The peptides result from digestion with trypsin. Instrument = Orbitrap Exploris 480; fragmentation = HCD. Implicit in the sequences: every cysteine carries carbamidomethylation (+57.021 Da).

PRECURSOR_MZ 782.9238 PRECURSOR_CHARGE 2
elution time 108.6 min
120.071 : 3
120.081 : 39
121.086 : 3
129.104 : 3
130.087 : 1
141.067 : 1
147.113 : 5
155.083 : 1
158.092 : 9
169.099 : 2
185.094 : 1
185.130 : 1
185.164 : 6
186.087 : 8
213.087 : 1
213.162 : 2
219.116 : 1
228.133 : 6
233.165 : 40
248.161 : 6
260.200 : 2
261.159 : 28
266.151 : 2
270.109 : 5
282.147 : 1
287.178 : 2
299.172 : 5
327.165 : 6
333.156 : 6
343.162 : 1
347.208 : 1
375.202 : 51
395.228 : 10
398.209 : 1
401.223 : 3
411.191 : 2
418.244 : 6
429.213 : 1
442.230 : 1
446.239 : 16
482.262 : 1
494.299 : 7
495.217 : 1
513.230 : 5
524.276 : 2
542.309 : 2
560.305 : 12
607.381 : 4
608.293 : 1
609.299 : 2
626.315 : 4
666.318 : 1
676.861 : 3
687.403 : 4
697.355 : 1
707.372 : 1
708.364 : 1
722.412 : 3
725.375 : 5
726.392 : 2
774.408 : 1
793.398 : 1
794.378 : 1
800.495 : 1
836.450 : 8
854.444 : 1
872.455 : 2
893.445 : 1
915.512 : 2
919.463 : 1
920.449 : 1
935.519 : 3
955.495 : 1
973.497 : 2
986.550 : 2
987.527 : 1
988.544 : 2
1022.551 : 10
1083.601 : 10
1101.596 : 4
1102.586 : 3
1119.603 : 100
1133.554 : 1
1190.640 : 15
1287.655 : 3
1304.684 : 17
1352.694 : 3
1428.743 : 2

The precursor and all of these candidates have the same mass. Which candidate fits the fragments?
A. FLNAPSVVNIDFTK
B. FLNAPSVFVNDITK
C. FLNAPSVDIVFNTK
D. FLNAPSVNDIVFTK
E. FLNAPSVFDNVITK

D; FLNAPSVNDIVFTK.

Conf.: 99%
Peak labels: 147.113 = y1 | 248.161 = y2 | 395.228 = y3 | 494.299 = y4 | 607.381 = y5 | 722.412 = y6 | 836.450 = y7 | 935.519 = y8 | 1022.551 = y9 | 1119.603 = y10 | 560.305 = y10^2 | 1190.640 = y11 | 1304.684 = y12 | 261.159 = b2 | 375.202 = b3 | 446.239 = b4 | 130.087 = y1-NH3 | 1101.596 = y10-H2O | 1102.586 = y10-NH3 | 1287.655 = y12-NH3 | 429.213 = b4-NH3 | 233.165 = a2 | 347.208 = a3 | 418.244 = a4 | 774.408 = precursor-NH3^2 | 158.092 = int(NA-CO) | 169.099 = int(AP) | 186.087 = int(NA) | 228.133 = int(LN) | 299.172 = int(LNA) | 343.162 = int(NDI) | 442.230 = int(VNDI) | 513.230 = int(PSVND) | 626.315 = int(PSVNDI) | 120.081 = F immonium | 121.086 = F immonium M+1